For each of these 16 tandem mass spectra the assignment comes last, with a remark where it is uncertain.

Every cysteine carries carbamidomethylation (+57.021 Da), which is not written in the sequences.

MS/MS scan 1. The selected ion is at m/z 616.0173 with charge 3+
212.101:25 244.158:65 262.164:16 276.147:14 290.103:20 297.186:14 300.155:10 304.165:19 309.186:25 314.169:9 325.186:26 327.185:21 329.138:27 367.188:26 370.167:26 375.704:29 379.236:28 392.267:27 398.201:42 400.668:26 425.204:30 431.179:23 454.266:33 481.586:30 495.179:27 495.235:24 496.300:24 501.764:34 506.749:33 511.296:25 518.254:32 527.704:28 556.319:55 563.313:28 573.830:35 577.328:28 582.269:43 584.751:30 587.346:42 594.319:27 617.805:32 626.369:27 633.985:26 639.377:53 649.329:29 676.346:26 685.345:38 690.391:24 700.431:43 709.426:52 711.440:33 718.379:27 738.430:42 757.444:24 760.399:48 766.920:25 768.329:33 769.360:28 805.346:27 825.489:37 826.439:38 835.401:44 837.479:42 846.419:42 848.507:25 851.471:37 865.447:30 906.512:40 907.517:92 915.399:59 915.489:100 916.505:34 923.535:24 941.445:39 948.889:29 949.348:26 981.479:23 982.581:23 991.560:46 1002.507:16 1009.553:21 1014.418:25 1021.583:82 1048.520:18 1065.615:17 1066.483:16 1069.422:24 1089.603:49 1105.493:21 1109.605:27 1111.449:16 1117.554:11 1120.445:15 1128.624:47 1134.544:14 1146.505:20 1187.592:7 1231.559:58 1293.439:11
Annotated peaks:
y_5: 587.35
y_6 +L: 700.43
y_7 +H: 837.48
y_9 +PS: 1021.58
y_9^2+: 511.30
b_3 +KPA: 297.19
b_6 +QTL: 639.38
b_8 +VS: 825.49
b_10 +PS: 1009.55
b_11^2+ +H: 573.83
y_8-H2O: 906.51
y_14-NH3^2+: 766.92
b_10-H2O: 991.56
b_11-H2O: 1128.62
prec^2+: 923.54
Ranking: {"KPAQTLVSPSHLLTEPK": "strong, 90%"}
Precursor mass error: -3.2 ppm
Bonds covered: 6 of 16
Organism: Mus musculus
Neutral mass: 1845.030 Da

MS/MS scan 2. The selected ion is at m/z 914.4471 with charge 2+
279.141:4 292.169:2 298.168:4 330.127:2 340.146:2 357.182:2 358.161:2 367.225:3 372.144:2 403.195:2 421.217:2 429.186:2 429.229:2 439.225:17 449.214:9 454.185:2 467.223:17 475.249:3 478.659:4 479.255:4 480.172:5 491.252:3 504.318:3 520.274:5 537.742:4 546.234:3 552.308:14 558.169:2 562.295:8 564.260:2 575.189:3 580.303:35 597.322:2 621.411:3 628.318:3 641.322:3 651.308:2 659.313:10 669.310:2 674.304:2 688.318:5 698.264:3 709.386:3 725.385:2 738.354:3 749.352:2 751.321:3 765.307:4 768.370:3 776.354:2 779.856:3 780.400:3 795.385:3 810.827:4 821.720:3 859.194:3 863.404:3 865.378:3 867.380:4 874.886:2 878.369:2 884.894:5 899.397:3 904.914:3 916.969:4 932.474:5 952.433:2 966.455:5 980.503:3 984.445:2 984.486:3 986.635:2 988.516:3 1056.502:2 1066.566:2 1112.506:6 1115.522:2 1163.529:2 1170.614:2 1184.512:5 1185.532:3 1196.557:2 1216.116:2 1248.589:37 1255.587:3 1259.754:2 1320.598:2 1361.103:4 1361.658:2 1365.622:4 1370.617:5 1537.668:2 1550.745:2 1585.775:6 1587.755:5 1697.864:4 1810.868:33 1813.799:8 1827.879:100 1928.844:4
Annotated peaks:
y_5: 659.31
y_10: 1248.59
y_11 +L: 1361.66
y_13 +SH: 1585.78
b_4: 467.22
b_5 +L: 580.30
b_4-H2O: 449.21
b_5-H2O: 562.30
a_4: 439.23
a_5: 552.31
prec: 1827.88
Ranking: {"ELSHLPTLYDYSAYR": "strong, 90%"}
Precursor mass error: -2.3 ppm
Bonds covered: 4 of 14
Organism: Mus musculus
Neutral mass: 1826.880 Da

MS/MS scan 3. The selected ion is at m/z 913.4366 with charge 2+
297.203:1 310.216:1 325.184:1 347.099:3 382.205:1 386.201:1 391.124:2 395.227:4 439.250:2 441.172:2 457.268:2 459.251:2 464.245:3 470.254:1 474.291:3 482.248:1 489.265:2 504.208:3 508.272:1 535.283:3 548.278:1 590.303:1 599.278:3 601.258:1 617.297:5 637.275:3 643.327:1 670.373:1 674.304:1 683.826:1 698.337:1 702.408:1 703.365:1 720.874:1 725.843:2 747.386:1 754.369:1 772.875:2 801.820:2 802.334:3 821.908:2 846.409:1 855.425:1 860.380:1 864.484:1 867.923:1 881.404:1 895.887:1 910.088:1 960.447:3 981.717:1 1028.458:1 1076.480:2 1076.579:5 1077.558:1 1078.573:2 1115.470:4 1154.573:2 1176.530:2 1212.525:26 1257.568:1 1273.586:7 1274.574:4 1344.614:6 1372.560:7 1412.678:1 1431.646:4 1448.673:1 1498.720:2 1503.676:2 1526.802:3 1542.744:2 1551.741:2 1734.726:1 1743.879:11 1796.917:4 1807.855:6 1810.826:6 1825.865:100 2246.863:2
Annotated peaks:
y_3 +HFR: 459.25
y_6 +NLC: 846.41
y_7 +N: 960.45
y_9 +TD: 1176.53
y_10 +P: 1273.59
y_11 +A: 1344.61
y_12 +S: 1431.65
b_4: 395.23
b_5-H2O: 464.25
b_6-H2O: 535.28
prec: 1825.87
Ranking: {"[-17.0265]-QVLASAPTDNNLCHFR": "strong, 90%"}
Precursor mass error: +0.5 ppm
Bonds covered: 7 of 15
Organism: Mus musculus
Neutral mass: 1824.859 Da

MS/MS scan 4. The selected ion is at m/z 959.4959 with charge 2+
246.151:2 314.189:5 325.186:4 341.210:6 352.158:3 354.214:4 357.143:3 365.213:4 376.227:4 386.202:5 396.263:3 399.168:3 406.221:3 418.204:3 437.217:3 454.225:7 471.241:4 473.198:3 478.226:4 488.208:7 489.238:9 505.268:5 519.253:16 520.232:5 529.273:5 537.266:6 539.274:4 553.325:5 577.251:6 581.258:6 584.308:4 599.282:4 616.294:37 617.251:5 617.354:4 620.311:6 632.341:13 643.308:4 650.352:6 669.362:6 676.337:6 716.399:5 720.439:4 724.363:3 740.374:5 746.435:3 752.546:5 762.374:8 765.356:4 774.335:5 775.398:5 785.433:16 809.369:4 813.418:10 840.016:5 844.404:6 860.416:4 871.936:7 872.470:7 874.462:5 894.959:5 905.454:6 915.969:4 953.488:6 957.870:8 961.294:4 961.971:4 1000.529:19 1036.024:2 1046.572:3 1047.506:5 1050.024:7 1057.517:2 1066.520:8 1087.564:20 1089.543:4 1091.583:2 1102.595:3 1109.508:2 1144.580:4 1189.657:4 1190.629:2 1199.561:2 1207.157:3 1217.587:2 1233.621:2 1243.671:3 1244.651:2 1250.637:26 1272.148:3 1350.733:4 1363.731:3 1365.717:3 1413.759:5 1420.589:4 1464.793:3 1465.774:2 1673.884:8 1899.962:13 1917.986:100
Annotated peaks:
y_5: 617.35
y_7 +PA: 785.43
y_8 +S: 872.47
y_9 +Q: 1000.53
y_10 +S: 1087.56
y_11 +Y: 1250.64
y_12 +L: 1363.73
y_16^2+: 894.96
b_4: 454.23
y_11-NH3: 1233.62
y_13-NH3^2+: 724.36
y_15-H2O: 1673.88
b_5-H2O: 537.27
b_6-H2O: 650.35
b_7-H2O: 813.42
prec: 1917.99
int(PVQ): 325.19
int(LELD): 471.24
Ranking: {"EPVQTLYSQSPALELDK": "very strong, 99%"}
Precursor mass error: +2.1 ppm
Bonds covered: 9 of 16
Organism: Mus musculus
Neutral mass: 1916.977 Da

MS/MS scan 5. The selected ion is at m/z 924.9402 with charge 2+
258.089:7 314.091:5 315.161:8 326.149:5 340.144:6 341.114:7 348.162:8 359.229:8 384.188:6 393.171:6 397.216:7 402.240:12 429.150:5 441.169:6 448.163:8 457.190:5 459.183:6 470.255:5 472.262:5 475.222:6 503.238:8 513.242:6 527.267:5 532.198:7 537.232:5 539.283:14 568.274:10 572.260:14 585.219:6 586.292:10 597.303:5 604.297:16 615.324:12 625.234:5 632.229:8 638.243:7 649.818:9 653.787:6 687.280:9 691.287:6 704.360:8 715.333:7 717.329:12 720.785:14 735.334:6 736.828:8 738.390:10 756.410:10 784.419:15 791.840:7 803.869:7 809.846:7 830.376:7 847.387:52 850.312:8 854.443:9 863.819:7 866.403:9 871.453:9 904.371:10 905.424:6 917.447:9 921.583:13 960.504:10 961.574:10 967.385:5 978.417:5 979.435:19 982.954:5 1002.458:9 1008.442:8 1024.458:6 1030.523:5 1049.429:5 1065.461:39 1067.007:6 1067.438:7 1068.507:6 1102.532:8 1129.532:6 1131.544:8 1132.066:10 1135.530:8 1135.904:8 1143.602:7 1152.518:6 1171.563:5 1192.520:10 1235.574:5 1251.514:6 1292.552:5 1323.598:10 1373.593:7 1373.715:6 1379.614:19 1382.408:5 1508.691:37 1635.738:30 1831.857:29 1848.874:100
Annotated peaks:
y_3 +NIR: 402.24
y_5 +DS: 604.30
y_7 +DQ: 847.39
y_8 +M: 978.42
y_9 +S: 1065.46
y_11 +GL: 1235.57
y_13 +GS: 1379.61
b_4: 470.26
b_8: 784.42
b_9 +S: 871.45
y_5-H2O: 586.29
y_6-NH3: 715.33
y_7-NH3: 830.38
y_15-H2O^2+: 809.85
prec: 1848.87
Ranking: {"LVEQGSGLSMDQDSNIR": "strong, 90%"}
Precursor mass error: -1.3 ppm
Bonds covered: 7 of 16
Organism: Mus musculus
Neutral mass: 1847.866 Da

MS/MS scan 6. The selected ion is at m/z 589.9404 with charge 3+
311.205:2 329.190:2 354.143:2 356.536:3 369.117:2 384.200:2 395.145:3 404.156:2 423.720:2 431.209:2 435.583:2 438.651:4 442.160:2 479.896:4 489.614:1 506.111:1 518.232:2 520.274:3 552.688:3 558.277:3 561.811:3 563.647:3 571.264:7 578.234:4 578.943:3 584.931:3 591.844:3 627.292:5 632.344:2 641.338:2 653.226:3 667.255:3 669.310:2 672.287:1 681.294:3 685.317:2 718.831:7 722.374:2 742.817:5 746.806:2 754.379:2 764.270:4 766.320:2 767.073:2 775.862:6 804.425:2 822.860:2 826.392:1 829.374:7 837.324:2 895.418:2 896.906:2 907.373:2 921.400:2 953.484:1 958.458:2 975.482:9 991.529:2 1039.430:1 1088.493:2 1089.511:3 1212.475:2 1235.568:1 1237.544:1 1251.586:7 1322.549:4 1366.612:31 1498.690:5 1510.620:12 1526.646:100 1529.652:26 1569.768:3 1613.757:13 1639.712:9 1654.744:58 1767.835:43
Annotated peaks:
y_6^2+: 423.72
y_7 +E: 975.48
y_9 +FE: 1251.59
y_10 +D: 1366.61
y_11 +C: 1526.65
y_12 +K: 1654.74
y_3-NH3: 431.21
y_4-H2O: 558.28
y_7-NH3: 958.46
b_3-H2O: 384.20
int(KCD): 404.16
Ranking: {"IKCDFEERNQCLR": "strong, 90%"}
Precursor mass error: -11.2 ppm
Bonds covered: 6 of 12
Organism: Mus musculus
Neutral mass: 1766.799 Da

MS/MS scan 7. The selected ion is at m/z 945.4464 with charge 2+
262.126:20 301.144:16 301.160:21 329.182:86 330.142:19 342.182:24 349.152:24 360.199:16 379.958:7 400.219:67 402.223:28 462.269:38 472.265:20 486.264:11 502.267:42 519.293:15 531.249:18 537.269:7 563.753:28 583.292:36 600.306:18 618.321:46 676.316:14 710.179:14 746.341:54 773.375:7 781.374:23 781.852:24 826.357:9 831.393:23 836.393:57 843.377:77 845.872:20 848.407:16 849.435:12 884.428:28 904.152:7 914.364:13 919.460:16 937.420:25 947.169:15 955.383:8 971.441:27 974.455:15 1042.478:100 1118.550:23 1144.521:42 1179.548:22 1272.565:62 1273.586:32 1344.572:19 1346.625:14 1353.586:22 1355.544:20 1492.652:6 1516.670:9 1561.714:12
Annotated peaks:
y_5: 583.29
y_7 +ME: 843.38
y_8 +Q: 971.44
y_9 +A: 1042.48
y_11 +ET: 1272.57
y_14 +AFA: 1561.71
b_3 +SLQ: 329.18
b_4 +A: 400.22
b_6 +FA: 618.32
b_8 +ET: 848.41
b_9 +A: 919.46
y_3-NH3: 342.18
y_7-NH3: 826.36
y_10-NH3^2+: 563.75
y_15-H2O^2+: 836.39
b_6-H2O: 600.31
b_8-NH3: 831.39
Ranking: {"SLQAFAETAQMESHPSR": "strong, 90%"}
Precursor mass error: +2.4 ppm
Bonds covered: 7 of 16
Organism: Mus musculus
Neutral mass: 1888.878 Da

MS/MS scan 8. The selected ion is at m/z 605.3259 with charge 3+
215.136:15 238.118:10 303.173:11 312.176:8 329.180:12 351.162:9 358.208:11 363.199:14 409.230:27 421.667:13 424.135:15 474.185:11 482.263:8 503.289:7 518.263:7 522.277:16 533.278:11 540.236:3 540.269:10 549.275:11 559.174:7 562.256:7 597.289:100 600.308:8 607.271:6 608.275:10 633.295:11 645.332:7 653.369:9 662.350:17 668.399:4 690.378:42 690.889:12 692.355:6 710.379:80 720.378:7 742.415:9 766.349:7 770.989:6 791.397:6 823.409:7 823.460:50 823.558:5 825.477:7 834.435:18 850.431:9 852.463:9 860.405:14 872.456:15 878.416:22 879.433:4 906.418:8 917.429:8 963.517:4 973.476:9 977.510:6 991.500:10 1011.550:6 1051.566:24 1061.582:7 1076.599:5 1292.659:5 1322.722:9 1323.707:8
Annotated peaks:
y_2 +HR: 312.18
y_3 +P: 409.23
y_4 +M: 540.27
y_5 +G: 597.29
y_6 +I: 710.38
y_7 +I: 823.46
y_9 +DI: 1051.57
y_12 +GIT: 1322.72
y_13^2+ +G: 690.38
b_6: 549.28
b_7 +I: 662.35
b_9 +TD: 878.42
b_10 +I: 991.50
b_9-H2O: 860.41
a_9: 850.43
a_10: 963.52
int(GGIT): 329.18
Ranking: {"LSAYGGITDIIIGMPHR": "very strong, 99%"}
Precursor mass error: +0.1 ppm
Bonds covered: 12 of 16
Organism: Mus musculus
Neutral mass: 1812.956 Da

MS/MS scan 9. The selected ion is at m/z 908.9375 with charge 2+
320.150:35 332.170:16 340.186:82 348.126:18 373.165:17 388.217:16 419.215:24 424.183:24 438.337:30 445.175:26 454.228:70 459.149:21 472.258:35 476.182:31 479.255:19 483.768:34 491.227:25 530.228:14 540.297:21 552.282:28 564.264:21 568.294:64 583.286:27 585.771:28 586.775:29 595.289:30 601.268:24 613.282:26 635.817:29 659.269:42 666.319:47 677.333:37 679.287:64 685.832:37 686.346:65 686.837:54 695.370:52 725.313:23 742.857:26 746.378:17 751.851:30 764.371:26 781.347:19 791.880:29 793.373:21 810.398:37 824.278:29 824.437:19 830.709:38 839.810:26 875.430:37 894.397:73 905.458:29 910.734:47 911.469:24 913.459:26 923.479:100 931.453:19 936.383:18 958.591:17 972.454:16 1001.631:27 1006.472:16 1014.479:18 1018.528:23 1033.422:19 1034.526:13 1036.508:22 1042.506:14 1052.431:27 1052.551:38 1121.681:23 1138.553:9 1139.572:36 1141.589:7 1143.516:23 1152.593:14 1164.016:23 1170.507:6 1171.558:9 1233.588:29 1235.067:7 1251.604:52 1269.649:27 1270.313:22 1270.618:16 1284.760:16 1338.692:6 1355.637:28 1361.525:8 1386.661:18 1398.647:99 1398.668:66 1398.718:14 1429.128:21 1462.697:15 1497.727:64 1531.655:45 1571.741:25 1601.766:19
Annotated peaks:
y_3 +TEA: 320.15
y_4 +V: 419.22
y_6 +ME: 679.29
y_8 +QS: 894.40
b_5: 568.29
b_7 +NQ: 810.40
b_8 +L: 923.48
b_10 +QS: 1138.55
b_12 +ME: 1398.65
b_13 +V: 1497.73
y_14-NH3: 1571.74
b_7-NH3: 793.37
b_8-H2O: 905.46
b_9-NH3: 1034.53
b_11-H2O: 1251.60
int(PLE): 340.19
int(PLEN): 454.23
int(QSME): 476.18
int(PLENQL): 695.37
Ranking: {"EVPLENQLQSMEVTEA": "strong, 90%"}
Precursor mass error: +2.4 ppm
Bonds covered: 6 of 15
Organism: Mus musculus
Neutral mass: 1815.860 Da

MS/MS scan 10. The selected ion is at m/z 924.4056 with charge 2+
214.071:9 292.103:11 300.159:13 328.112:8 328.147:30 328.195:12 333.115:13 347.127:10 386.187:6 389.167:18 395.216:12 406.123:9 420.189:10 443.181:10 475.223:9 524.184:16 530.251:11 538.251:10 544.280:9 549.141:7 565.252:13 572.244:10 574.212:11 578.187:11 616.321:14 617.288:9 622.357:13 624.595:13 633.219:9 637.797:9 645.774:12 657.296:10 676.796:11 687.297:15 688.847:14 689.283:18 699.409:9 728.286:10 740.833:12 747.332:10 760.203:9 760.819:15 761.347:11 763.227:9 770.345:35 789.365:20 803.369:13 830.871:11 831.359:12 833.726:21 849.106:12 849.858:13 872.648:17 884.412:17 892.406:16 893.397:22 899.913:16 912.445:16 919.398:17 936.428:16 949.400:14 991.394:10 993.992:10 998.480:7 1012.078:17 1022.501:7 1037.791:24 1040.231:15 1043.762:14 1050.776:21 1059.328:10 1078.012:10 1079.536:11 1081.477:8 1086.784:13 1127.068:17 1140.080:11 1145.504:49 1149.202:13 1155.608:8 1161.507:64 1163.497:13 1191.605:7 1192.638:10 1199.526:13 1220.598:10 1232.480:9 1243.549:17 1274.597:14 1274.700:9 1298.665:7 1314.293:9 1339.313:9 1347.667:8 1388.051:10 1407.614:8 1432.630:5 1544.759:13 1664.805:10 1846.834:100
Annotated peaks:
y_3 +PDP: 328.15
y_4 +D: 443.18
y_5 +M: 574.21
y_6 +I: 687.30
b_6: 689.28
b_8 +VM: 919.40
b_10 +QN: 1161.51
b_11 +I: 1274.60
b_11^2+: 637.80
b_13^2+ +MD: 760.82
y_13-NH3^2+: 747.33
b_7-H2O: 770.35
b_10-H2O^2+: 572.24
Ranking: {"SYSHVDVMQNIMDPDP": "strong, 90%"}
Precursor mass error: +5.4 ppm
Bonds covered: 6 of 15
Organism: Mus musculus
Neutral mass: 1846.797 Da

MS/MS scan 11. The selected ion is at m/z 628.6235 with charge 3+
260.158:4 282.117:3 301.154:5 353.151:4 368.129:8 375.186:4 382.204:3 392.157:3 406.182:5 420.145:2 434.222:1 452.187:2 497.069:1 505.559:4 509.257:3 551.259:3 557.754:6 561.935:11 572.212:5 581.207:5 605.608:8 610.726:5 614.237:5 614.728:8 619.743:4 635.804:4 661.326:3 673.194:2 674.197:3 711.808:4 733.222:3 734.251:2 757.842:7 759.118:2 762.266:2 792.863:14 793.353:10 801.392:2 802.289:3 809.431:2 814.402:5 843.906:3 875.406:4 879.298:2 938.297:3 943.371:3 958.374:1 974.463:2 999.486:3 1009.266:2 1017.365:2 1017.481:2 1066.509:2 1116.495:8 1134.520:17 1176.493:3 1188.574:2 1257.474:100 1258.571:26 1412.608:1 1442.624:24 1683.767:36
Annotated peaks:
y_6^2+: 375.19
y_11^2+: 635.80
y_13 +GD: 1442.62
y_15^2+ +AA: 792.86
y_16 +V: 1683.77
y_16^3+: 561.94
y_10-NH3: 1116.50
Ranking: {"AEVAAGDHPTDAEMKGER": "strong, 90%"}
Precursor mass error: +0.4 ppm
Bonds covered: 5 of 17
Organism: Mus musculus
Neutral mass: 1882.849 Da

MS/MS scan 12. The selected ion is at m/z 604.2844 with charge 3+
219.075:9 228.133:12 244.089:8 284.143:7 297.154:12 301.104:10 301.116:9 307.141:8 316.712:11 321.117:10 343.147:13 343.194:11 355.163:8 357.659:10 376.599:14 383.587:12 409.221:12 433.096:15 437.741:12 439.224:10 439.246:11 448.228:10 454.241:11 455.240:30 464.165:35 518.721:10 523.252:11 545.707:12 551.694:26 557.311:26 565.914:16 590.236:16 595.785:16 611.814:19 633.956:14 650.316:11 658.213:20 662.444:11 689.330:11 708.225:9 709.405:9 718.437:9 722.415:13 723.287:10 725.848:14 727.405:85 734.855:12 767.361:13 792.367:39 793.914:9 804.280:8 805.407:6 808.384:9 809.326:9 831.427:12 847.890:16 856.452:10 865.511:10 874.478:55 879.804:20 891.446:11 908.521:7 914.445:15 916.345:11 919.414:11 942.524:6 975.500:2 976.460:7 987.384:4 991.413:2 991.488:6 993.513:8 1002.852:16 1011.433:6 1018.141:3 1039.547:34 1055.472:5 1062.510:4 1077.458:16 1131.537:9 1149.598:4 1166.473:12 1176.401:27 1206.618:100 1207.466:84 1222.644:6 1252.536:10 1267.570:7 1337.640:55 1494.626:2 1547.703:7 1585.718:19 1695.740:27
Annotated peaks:
y_5: 557.31
y_7 +GL: 727.41
y_8 +F: 874.48
y_8^2+: 437.74
y_11 +GQY: 1222.64
y_11^2+: 611.81
y_12 +D: 1337.64
y_13^2+ +M: 734.86
y_14^2+ +D: 792.37
b_2 +VQ: 228.13
y_7-H2O: 709.41
y_8-H2O: 856.45
y_13-H2O^2+: 725.85
y_15-NH3^2+: 847.89
int(DGQ): 301.12
int(GLHT): 409.22
int(FGLH): 455.24
Ranking: {"VQDMDGQYFGLHTTAK": "strong, 90%"}
Precursor mass error: -2.3 ppm
Bonds covered: 7 of 15
Organism: Mus musculus
Neutral mass: 1809.831 Da

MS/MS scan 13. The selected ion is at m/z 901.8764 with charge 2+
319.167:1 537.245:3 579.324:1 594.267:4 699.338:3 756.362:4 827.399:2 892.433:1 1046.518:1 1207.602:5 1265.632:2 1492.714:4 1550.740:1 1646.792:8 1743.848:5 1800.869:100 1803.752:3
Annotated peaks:
y_5: 579.32
Ranking: {"FGGFCYNSMCPPHTK": "weak, 60%"}
Neutral mass: 1801.738 Da

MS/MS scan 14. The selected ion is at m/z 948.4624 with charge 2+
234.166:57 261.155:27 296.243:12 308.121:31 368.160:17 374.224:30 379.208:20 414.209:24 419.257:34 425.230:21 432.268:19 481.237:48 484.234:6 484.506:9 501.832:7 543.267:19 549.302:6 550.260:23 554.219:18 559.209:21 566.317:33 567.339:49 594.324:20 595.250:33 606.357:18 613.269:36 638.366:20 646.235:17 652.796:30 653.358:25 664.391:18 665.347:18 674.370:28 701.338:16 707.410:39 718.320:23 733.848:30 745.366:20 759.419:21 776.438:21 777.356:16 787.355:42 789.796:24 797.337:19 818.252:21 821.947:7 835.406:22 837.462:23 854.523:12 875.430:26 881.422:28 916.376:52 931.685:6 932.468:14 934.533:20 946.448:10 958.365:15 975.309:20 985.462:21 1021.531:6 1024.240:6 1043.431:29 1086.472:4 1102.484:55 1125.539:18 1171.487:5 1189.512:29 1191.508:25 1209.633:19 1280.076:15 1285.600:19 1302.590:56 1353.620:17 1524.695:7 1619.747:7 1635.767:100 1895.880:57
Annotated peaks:
y_7: 787.36
y_9 +WE: 1102.48
y_10 +S: 1189.51
y_10^2+: 595.25
y_11 +L: 1302.59
y_14 +LGY: 1635.77
b_2 +FL: 261.16
b_5 +LGY: 594.32
b_6 +L: 707.41
y_10-H2O: 1171.49
b_7-H2O: 776.44
int(YLSW): 550.26
Ranking: {"FLLGYLSWESSAEEHK": "strong, 90%"}
Precursor mass error: +0.1 ppm
Bonds covered: 5 of 15
Organism: Mus musculus
Neutral mass: 1894.910 Da

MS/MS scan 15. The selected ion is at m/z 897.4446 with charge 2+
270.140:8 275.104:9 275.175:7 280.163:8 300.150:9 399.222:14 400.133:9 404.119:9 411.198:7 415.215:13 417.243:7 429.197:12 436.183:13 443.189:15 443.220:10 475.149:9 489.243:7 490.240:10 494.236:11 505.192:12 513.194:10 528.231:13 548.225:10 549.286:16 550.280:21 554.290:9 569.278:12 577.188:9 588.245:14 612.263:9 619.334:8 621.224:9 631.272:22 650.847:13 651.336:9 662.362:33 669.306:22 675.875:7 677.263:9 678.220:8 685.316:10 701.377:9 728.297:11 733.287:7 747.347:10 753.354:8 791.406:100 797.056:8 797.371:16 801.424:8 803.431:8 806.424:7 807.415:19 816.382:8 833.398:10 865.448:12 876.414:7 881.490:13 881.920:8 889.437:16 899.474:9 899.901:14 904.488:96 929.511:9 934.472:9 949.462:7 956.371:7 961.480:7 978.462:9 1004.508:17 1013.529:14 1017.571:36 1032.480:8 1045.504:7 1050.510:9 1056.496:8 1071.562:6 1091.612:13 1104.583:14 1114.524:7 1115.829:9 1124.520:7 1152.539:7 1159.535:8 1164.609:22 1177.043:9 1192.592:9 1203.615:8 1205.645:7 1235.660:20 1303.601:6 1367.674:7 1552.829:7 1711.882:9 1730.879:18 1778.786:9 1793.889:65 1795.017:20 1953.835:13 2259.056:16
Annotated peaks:
y_4: 549.29
y_5 +I: 662.36
y_6 +E: 791.41
y_7 +I: 904.49
y_8 +L: 1017.57
y_9 +M[+15.9949]: 1164.61
y_10 +A: 1235.66
b_7-H2O: 612.26
b_11-H2O: 1114.52
Ranking: {"GVGTDEAM[+15.9949]LIEILCTR": "strong, 90%"}
Precursor mass error: +2.6 ppm
Bonds covered: 7 of 15
Organism: Mus musculus
Neutral mass: 1792.875 Da

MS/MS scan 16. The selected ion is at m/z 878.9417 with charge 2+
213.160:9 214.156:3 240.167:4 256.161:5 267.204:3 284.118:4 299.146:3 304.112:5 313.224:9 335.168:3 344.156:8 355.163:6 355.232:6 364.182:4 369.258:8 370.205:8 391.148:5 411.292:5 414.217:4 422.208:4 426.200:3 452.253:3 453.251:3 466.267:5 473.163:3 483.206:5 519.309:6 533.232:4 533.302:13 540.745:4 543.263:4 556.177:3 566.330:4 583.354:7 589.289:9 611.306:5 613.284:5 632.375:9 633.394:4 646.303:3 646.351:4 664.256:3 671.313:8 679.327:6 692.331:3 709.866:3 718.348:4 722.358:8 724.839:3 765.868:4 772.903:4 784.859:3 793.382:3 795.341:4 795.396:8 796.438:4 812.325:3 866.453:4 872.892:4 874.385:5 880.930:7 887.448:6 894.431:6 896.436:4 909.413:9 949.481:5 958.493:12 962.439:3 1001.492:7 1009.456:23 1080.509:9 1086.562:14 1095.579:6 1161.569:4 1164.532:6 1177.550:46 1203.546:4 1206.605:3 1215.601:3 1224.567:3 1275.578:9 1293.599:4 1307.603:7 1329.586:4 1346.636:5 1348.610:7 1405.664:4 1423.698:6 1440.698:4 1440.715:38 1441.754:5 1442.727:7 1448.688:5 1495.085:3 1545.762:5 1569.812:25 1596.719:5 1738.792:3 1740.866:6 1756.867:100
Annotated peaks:
y_4: 533.30
y_5 +V: 632.38
y_7 +YY: 958.49
y_9 +GA: 1086.56
y_10 +E: 1215.60
y_12 +PQ: 1440.72
b_4: 414.22
b_6 +QE: 671.31
b_9 +GAY: 962.44
b_11 +YV: 1224.57
y_12-NH3: 1423.70
prec: 1756.87
Ranking: {"GMKPQEGAYYVWTVK": "very strong, 99%"}
Precursor mass error: +1.9 ppm
Bonds covered: 8 of 14
Organism: Mus musculus
Neutral mass: 1755.869 Da

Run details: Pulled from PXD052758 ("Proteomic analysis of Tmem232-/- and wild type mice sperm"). Taxon: Mus musculus. Proteins were subjected to digestion with trypsin. Instrument of acquisition: timsTOF Pro. Fragments with a clear isotope pattern were recalculated as singly charged ions.